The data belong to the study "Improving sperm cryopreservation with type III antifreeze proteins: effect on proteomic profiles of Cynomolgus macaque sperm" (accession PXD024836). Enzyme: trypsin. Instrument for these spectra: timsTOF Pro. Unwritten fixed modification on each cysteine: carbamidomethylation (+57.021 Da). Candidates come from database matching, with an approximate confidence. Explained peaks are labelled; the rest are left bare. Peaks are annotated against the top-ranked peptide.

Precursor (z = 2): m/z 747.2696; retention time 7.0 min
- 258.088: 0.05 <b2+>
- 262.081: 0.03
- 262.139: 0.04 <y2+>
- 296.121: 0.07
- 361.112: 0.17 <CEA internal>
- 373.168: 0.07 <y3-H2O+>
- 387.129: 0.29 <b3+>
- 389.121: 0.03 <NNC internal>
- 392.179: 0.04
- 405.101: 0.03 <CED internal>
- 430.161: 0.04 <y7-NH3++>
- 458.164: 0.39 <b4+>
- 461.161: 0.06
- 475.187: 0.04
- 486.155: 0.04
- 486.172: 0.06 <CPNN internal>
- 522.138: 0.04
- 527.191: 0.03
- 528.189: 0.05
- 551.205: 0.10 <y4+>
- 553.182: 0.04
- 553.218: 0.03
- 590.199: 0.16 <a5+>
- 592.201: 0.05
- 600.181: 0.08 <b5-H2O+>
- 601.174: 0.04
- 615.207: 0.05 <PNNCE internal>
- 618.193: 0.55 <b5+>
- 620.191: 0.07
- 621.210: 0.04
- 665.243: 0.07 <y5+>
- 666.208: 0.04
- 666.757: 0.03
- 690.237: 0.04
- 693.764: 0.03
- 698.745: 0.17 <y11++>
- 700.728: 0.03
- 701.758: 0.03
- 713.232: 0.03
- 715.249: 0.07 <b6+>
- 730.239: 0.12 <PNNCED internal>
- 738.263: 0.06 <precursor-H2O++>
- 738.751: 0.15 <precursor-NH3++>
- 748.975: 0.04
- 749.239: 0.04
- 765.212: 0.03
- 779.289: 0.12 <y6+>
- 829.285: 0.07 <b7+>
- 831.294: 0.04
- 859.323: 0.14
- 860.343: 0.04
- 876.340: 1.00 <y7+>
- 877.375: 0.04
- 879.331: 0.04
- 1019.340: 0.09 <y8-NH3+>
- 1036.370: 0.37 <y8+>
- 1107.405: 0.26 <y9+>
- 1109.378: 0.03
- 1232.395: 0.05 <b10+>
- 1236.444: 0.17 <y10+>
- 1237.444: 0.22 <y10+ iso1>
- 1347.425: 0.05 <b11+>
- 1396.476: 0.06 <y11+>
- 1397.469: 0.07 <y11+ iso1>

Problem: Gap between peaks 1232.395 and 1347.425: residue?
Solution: The interval measures 115.030 and matches aspartate (D), residue mass 115.027.

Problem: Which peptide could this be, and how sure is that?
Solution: PCEACPNNCEDK [99%]

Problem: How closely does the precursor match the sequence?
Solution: The theoretical value, m/z 747.2763, yields a relative error of -9.0 ppm.

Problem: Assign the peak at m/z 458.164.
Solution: Peak m/z 458.164 -> b4+: the first 4 residues (PCEA), charge 1+.